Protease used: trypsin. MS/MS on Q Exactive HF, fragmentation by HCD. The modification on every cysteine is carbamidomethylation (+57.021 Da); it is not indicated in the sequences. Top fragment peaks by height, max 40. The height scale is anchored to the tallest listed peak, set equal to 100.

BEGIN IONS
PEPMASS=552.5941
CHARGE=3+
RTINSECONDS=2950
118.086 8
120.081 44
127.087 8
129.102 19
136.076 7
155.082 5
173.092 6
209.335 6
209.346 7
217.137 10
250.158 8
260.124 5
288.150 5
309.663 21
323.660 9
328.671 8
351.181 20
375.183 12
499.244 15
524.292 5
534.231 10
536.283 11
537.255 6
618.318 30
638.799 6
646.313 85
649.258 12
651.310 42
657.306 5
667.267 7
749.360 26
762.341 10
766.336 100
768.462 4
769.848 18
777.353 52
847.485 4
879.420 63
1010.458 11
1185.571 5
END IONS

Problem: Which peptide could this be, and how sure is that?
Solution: MRGPGFMLDDRFDV (prob. 99%)

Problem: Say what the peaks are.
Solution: y1 118.086; y4 536.283; y5 651.310; y6 766.336; y7 879.420; y8 1010.458; b2 288.150; b5 499.244; b6 646.313; b6++ 323.660; b7 777.353; b11++ 638.799; b13++ 769.848; a6 618.318; a7 749.360; internal GP-CO 127.087; internal GP 155.082; internal DDRF 534.231; immonium F 120.081

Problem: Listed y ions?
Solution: y1, y4, y5, y6, y7 and y8.

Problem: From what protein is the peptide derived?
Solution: CpaF family protein (cpaF2, Q0K4T6), residues 425 to 438.

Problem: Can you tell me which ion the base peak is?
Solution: At m/z 766.336 the ion is y6, which denotes the last 6 residues (DDRFDV), charge 1+.